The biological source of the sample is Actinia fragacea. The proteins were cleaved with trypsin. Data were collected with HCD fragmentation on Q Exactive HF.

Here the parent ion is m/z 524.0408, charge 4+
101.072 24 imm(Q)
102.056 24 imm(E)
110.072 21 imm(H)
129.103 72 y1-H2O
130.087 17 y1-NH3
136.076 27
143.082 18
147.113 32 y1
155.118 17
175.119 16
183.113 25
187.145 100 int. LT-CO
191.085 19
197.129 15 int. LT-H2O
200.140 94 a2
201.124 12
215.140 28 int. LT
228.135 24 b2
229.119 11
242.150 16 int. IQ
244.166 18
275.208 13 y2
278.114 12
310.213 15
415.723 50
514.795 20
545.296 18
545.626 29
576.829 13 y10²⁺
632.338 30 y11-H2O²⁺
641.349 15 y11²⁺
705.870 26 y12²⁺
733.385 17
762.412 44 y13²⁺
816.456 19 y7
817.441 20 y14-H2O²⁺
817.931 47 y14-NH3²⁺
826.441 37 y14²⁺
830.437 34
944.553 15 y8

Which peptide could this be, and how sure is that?
1) NLTIQLEEAHKGNEQLKK 0.99

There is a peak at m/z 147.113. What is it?
m/z 147.113 is labelled y1, which refers to the last residue (K), charge 1+.